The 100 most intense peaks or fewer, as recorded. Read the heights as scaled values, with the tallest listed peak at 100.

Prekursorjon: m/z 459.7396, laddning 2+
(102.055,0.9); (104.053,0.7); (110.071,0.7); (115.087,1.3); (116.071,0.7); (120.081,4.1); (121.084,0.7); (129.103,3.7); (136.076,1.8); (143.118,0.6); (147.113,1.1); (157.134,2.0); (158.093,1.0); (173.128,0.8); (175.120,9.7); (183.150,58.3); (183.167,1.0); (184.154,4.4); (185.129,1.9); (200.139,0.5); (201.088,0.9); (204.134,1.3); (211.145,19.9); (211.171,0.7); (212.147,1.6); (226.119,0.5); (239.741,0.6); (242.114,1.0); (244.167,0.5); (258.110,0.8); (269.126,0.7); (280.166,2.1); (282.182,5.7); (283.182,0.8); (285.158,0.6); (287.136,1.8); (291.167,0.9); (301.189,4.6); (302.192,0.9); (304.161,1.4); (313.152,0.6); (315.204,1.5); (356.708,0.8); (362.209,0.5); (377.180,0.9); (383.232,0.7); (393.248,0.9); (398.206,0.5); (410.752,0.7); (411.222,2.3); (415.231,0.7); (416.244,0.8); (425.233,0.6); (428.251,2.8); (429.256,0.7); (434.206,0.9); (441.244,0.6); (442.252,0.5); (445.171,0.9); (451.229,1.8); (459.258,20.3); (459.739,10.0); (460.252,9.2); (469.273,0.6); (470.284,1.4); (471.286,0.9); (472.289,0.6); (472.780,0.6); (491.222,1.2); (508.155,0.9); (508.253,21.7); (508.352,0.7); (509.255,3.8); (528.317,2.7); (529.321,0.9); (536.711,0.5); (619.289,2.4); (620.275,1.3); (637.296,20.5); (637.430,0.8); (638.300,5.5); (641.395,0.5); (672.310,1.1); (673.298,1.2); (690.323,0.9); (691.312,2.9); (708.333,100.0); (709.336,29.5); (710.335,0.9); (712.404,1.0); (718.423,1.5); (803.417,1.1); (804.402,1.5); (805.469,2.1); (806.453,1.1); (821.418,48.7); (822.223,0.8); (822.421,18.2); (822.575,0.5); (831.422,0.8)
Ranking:
1. PLAEGFER (prob. 99%)
Mass error: +4.3 ppm; Share of listed intensity explained: 80%; Bond coverage: 7 of 7; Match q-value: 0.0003; Residues the ladder does not order: none
Annotated peaks: immonium E = 102.06, immonium F = 120.08, immonium F M+1 = 121.08, internal LA-28 = 157.13, y1-17 = 158.09, y1 = 175.12, a2 = 183.15, a2 M+1 = 184.15, internal LA = 185.13, internal AE = 201.09, b2 = 211.15, b2 M+1 = 212.15, internal AEG = 258.11, b3 = 282.18, y2-17 = 287.14, y2 = 304.16, a4 = 383.23, b4 = 411.22, y3-17 = 434.21, y3 = 451.23, parent^2 = 459.74, y4-17 = 491.22, y4 = 508.25, y4 M+1 = 509.26, y5-18 = 619.29, y5-17 = 620.28, y5 = 637.30, y5 M+1 = 638.30, y6-18 = 690.32, y6-17 = 691.31, y6 = 708.33, y6 M+1 = 709.34, y6 M+2 = 710.34, y7 = 821.42, y7 M+1 = 822.42

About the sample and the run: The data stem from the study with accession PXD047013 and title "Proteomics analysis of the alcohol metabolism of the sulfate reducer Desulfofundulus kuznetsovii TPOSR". The sample was taken from Desulfofundulus sp. TPOSR. Sample details: strain: TPOSR (DSM 110707); genome: GCF_011393055.1; material: cells; treatment: lactate (20 mM) as electron donor; time: mid-exponential phase. Enzyme: trypsin. The mass spectrometer used was Orbitrap Exploris 480, with HCD as the fragmentation method.